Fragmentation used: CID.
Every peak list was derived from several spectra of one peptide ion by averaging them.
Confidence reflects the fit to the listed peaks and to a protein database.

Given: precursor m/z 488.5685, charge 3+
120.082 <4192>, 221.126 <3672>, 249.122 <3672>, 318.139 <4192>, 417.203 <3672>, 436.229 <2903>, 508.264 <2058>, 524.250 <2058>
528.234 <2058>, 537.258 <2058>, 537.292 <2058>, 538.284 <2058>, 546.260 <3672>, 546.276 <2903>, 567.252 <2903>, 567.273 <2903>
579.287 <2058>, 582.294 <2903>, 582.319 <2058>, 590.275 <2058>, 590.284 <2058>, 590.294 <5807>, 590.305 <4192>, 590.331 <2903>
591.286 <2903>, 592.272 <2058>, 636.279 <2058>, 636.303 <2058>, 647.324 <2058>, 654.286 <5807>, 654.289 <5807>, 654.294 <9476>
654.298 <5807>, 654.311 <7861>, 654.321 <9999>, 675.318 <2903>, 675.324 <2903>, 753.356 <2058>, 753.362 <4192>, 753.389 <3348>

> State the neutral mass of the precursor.
It comes to 1462.684 Da, via (m/z − 1.00728) × 3.

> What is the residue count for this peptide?
Length: 13 residues.

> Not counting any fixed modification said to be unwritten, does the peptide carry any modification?
Yes. Present: oxidation on M10.

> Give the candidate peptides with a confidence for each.
TFSVFEVSMM(ox)AAK 90% / TFSVFEVSM(ox)MAAK 10%
Too few site-determining ions to place the modification firmly.

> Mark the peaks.
654.294: y6 | 590.294: y6-CH4SO | 120.082: F immonium | 318.139: b3-H2O | 753.362: y7 | 221.126: a2 | 249.122: b2 | 417.203: b4-H2O | 436.229: y4 | 567.273: y5 | 582.294: b5 | 636.279: y6-H2O

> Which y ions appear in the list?
y4, y5, y6 and y7.

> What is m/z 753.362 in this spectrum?
Peak m/z 753.362 -> y7: the last 7 residues (VSMMAAK), charge 1+.

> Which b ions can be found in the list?
b2 and b5.